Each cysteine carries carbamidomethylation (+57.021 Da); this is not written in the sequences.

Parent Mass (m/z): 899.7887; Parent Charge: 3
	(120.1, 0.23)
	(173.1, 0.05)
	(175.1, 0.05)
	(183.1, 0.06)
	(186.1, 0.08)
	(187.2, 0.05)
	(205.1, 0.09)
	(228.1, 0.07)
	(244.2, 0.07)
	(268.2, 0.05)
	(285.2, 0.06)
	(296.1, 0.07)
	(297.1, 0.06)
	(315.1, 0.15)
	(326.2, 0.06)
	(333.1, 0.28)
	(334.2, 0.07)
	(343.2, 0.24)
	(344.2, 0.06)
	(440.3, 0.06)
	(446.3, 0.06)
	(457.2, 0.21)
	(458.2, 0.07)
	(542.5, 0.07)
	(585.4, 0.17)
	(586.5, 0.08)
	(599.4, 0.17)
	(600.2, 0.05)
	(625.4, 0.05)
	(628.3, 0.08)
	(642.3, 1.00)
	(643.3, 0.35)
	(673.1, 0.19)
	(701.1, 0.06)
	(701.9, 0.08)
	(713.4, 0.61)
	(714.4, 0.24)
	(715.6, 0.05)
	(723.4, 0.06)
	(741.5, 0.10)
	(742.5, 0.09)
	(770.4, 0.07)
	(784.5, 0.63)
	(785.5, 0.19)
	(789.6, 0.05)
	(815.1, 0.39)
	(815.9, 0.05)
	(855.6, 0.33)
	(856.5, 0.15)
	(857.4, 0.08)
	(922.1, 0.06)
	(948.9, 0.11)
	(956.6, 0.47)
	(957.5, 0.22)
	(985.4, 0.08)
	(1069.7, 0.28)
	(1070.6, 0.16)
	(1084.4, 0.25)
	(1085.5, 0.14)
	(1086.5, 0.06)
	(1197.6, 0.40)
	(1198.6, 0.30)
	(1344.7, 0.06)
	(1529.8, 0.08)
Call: AGVSPDDVDEVIFGQVLTAAAGQNPAR (99%)
Formula: C116H185N33O41
Calculated mass: 2696.3406 Da
Precursor error: +1.4 ppm
Cleavages seen: 16 of 26
Peak assignments:
- 120.1: immonium F
- 175.1: y1
- 315.1: b4
- 326.2: y3-NH3
- 343.2: y3
- 440.3: y4-NH3
- 457.2: y4
- 458.2: y4 M+1
- 585.4: y5
- 586.5: y5 M+1
- 599.4: b12²⁺
- 642.3: y6 or b7
- 673.1: b13²⁺
- 713.4: y7
- 714.4: y7 M+1
- 723.4: b8-H2O
- 741.5: b8
- 784.5: y8
- 785.5: y8 M+1
- 815.1: b16²⁺
- 855.6: y9
- 948.9: b19-H2O²⁺
- 956.6: y10
- 985.4: b10
- 1069.7: y11
- 1070.6: y11 M+1
- 1084.4: b11
- 1085.5: b11 M+1
- 1197.6: b12
- 1198.6: b12 M+1
- 1344.7: b13
- 1529.8: b15

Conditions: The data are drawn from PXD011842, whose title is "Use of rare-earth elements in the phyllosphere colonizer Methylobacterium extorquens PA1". Biological source: Methylorubrum extorquens PA1. Conditions of this sample: strain: PA1; material: bacterial cells. The sample was digested using trypsin. Acquired on Orbitrap Fusion with HCD. Fragment tolerance: 0.5 m/z.